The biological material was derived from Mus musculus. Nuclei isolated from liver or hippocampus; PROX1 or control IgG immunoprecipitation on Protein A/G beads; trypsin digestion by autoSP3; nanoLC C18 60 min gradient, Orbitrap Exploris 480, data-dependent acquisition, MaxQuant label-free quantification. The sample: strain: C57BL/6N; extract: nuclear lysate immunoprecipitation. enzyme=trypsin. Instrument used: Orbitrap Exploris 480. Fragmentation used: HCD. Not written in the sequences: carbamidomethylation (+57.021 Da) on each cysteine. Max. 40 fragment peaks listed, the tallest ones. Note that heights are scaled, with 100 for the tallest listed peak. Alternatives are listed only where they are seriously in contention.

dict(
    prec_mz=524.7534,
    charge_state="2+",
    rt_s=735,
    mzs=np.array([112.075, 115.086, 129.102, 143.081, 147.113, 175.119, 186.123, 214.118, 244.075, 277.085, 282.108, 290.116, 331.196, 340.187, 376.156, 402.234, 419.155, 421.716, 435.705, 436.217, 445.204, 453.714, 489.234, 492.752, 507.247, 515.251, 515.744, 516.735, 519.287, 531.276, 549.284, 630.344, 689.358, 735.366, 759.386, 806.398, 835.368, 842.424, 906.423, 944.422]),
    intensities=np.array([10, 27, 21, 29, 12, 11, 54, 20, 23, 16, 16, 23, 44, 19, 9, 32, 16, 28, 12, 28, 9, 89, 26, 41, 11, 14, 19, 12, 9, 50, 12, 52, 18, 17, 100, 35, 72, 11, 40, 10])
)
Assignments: [(115.086, "a2"), (129.102, "y1-H2O"), (143.081, "b2"), (147.113, "y1"), (277.085, "internal M(+15.99)E"), (290.116, "b3"), (331.196, "y3"), (376.156, "internal M(+15.99)EV"), (402.234, "y4"), (419.155, "b4"), (421.716, "y8-CH4SO++"), (445.204, "y8-NH3++"), (453.714, "y8++"), (489.234, "y9++"), (492.752, "precursor-CH4SO++"), (515.744, "precursor-H2O++"), (531.276, "y5"), (630.344, "y6"), (759.386, "y7"), (842.424, "y8-CH4SO"), (906.423, "y8")]
Likeliest peptide: AAM(+15.99)EVEAPSK (very strong, 99%)
Monoisotopic mass: 1047.4907 Da
Error: +1.5 ppm
Intensity explained: 63%
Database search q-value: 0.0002
Order not shown by the fragments: P8-S9